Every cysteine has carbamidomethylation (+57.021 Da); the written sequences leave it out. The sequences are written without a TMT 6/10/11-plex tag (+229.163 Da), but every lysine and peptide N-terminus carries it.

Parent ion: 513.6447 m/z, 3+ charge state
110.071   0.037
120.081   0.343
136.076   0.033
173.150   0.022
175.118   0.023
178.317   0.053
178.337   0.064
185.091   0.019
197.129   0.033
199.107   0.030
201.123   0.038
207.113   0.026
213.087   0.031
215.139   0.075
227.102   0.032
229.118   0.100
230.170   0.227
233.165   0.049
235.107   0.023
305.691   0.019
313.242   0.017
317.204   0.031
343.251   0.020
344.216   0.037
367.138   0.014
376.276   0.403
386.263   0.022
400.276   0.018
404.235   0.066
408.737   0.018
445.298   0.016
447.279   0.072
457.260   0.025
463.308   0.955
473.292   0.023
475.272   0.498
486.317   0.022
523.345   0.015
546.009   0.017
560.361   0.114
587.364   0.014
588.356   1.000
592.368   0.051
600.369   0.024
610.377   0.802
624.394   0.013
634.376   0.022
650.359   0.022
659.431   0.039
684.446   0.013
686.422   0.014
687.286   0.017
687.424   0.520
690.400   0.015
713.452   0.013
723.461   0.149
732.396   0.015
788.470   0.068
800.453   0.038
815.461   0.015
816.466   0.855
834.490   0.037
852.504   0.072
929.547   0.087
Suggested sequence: SSAIVEIFSK
Conf.: very strong
Modified residues: only the fixed ones
Monoisotopic mass: 1537.9121 Da
Precursor error: +0.1 ppm
Matched intensity: 87%
Cleavages seen: 9 of 9
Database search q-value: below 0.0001
From protein: LIM domain and actin-binding protein 1 (LIMA1, Q9UHB6)
Location: 31-40
Species: Homo sapiens
Observed mass: 1537.912 Da
Residues the ladder does not order: none
Annotated peaks: {"y1 +K": 376.276, "y2 +S": 463.308, "y3 +F": 610.377, "y3++": 305.691, "y4 +I": 723.461, "y5 +E": 852.504, "b1 +S": 317.204, "b2 +S": 404.235, "b3 +A": 475.272, "b4 +I": 588.356, "b5 +V": 687.424, "b6 +E": 816.466, "b7 +I": 929.547, "y2-H2O": 445.298, "y3-H2O": 592.368, "y5-H2O": 834.490, "b3-H2O": 457.260, "a3": 447.279, "a4": 560.361, "a5": 659.431, "a6": 788.470, "internal-VE-CO": 201.123, "internal-FS-CO": 207.113, "internal-VE": 229.118, "internal-FS": 235.107, "F immonium": 120.081, "intact tag": 230.170}

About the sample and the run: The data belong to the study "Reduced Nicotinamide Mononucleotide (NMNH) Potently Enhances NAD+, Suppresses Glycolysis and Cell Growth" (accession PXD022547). Species: Homo sapiens. Sample details: material: cultured cells. The sample was digested using trypsin. Instrument = Orbitrap Fusion Lumos; fragmentation = HCD.